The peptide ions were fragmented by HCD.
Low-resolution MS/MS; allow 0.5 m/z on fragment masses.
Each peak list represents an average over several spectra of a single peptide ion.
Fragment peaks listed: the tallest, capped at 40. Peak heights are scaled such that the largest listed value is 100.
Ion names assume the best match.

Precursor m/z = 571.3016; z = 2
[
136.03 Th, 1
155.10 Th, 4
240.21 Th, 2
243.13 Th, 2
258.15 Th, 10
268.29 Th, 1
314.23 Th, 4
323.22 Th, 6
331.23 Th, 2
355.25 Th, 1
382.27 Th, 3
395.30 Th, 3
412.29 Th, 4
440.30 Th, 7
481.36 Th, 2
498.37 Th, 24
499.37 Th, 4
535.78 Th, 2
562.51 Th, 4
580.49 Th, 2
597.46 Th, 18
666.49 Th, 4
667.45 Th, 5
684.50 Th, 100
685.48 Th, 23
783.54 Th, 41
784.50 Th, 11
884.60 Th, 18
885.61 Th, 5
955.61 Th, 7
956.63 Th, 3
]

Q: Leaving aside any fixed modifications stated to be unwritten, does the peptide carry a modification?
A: No modifications to list.

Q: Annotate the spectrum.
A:
  240.21 b3-H2O+
  258.15 b3+
  331.23 a4+
  382.27 y3-NH3+
  440.30 b5-H2O+
  481.36 y4-NH3+
  498.37 y4+
  499.37 y4+ iso1
  562.51 parent-H2O++
  597.46 y5+
  666.49 y6-H2O+
  667.45 y6-NH3+
  684.50 y6+
  685.48 y6+ iso1
  783.54 y7+
  784.50 y7+ iso1
  884.60 y8+
  885.61 y8+ iso1
  955.61 y9+
  956.63 y9+ iso1

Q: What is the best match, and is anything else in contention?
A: ADATVSVVHSR
Match confidence: 0.99

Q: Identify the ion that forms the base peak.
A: Peak m/z 684.50 -> y6+: the last 6 residues (SVVHSR), charge 1+.

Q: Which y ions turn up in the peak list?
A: y4, y5, y6, y7, y8 and y9.